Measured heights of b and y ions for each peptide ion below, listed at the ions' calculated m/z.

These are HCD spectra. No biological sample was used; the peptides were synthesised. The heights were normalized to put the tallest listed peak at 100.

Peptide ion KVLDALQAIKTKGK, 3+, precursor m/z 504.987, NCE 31
147.113 (3)(y1)  204.134 (12)(y2)  228.171 (8)(b2)  281.190 (3)(y5 2+)  320.705 (3)(b6 2+)  332.229 (4)(y3)  337.732 (4)(y6 2+)  341.255 (3)(b3)
373.250 (4)(y7 2+)  384.734 (5)(b7 2+)  420.253 (3)(b8 2+)  433.277 (17)(y4)  437.279 (7)(y8 2+)  456.282 (5)(b4)  493.821 (7)(y9 2+)  527.319 (15)(b5)
529.340 (20)(y10 2+)  561.372 (23)(y5)  586.854 (27)(y11 2+)  640.403 (12)(b6)  643.396 (100)(y12 2+)  655.414 (3)(b12 2+)  674.456 (16)(y6)  683.924 (8)(b13 2+)
692.930 (63)(y13 2+)  745.493 (23)(y7)  768.461 (5)(b7)  839.499 (8)(b8)  873.552 (11)(y8)  952.583 (3)(b9)  986.636 (1)(y9)  1172.700 (3)(y11)

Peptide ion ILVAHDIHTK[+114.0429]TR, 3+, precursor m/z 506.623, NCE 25
227.175 (20)(b2)  326.244 (3)(b3)  378.709 (2)(y5 2+)  435.251 (10)(y6 2+)  450.259 (3)(b8 2+)  492.765 (3)(y7 2+)  518.305 (2)(y3)  561.294 (18)(y8 2+)
596.813 (35)(y9 2+)  619.352 (6)(y4)  646.347 (100)(y10 2+)  649.367 (6)(b6)  702.889 (26)(y11 2+)  756.411 (4)(y5)  869.495 (2)(y6)  984.522 (3)(y7)

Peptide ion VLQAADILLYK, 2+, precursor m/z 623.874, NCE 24
147.113 (7)(y1)  213.160 (54)(b2)  310.176 (17)(y2)  341.218 (41)(b3)  412.255 (14)(b4)  418.250 (3)(y7 2+)  423.260 (13)(y3)  483.293 (6)(b5)
517.798 (81)(y9 2+)  536.344 (13)(y4)  574.340 (29)(y10 2+)  598.320 (3)(b6)  649.428 (8)(y5)  711.404 (3)(b7)  764.455 (25)(y6)  824.488 (5)(b8)
835.492 (49)(y7)  906.529 (100)(y8)  937.572 (5)(b9)  1034.588 (96)(y9)  1100.635 (2)(b10)  1147.672 (5)(y10)